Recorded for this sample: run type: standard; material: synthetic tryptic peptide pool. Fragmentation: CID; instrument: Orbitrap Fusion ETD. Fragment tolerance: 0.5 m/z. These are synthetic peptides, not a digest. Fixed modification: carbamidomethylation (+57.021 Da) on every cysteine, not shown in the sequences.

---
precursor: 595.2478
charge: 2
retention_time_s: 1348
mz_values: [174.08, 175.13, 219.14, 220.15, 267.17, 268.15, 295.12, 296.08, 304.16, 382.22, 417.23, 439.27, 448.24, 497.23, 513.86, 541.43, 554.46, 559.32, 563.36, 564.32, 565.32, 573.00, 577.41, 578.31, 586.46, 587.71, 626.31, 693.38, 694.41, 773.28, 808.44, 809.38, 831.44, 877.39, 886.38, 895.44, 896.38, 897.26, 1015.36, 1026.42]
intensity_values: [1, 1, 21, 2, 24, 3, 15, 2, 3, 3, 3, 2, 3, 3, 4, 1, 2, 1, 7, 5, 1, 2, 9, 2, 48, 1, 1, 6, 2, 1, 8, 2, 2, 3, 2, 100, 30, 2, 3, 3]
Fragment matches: y2+ +ER (304.16); y3+ +L (417.23); y5+ +EM(+15.99) (693.38); y6+ +D (808.44); y7+ +S (895.44); y7++ (448.24); y8+ +M (1026.42); y8++ (513.86); b2+ +YM (295.12); b3+ +S (382.22); b4+ +D (497.23); b5+ +E (626.31); b6+ +M(+15.99) (773.28); b7+ +L (886.38); b8+ +E (1015.36); y7-H2O+ (877.39); y7-H2O++ (439.27); a2+ (267.17); prec-H2O++ (586.46); y5+ isotope (694.41); y6+ isotope (809.38); y7+ isotope (896.38)
Leading candidate: YMSDEM(+15.99)LER
Match confidence: confident
Modified residues: oxidation on M6; Formula: C48H76N12O19S2; Monoisotopic mass: 1188.4791 Da; Explained intensity: 80%